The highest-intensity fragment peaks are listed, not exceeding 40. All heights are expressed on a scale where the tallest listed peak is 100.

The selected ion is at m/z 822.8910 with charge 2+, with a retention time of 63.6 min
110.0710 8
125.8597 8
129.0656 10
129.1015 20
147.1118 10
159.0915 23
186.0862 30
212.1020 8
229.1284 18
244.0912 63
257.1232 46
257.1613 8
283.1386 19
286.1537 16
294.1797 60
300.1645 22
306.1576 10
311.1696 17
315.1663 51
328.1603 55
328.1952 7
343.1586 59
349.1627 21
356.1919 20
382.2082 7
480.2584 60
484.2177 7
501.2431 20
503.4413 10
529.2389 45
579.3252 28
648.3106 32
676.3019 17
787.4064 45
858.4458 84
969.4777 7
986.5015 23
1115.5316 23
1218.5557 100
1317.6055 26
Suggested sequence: AAGGAVCEQPLGLECRA
Conf.: 99%
Modifications: none | Chemical formula: C67H113N21O23S2 | Cleavages seen: 7 of 16 | Protein: Mucin-5B (MUC5B, Q9HC84) | Organism: Homo sapiens | Peptide ends: one end was not made by the enzyme | Stretches of unproven order: A1-G4, C7-E8, P10-L11, G12-E14, C15-A17
Interpreted peaks:
110.0710 8 none
125.8597 8 none
129.0656 10 none
129.1015 20 none
147.1118 10 none
159.0915 23 none
186.0862 30 internal-AGG
212.1020 8 none
229.1284 18 y2-NH3+
244.0912 63 none
257.1232 46 b4+
257.1613 8 none
283.1386 19 none
286.1537 16 none
294.1797 60 none
300.1645 22 a5+
306.1576 10 none
311.1696 17 none
315.1663 51 none
328.1603 55 b5+
328.1952 7 none
343.1586 59 none
349.1627 21 y3+
356.1919 20 none
382.2082 7 none
480.2584 60 none
484.2177 7 none
501.2431 20 none
503.4413 10 none
529.2389 45 none
579.3252 28 none
648.3106 32 y6+
676.3019 17 none
787.4064 45 none
858.4458 84 y8+
969.4777 7 y9-NH3+
986.5015 23 y9+
1115.5316 23 none
1218.5557 100 y11+
1317.6055 26 none

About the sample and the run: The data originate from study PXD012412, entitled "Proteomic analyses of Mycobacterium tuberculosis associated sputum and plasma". The study's record names Mycobacterium tuberculosis and Homo sapiens. The sample: extract: FASP tryptic digest. Protease: trypsin. Run on Q Exactive, fragmented with HCD.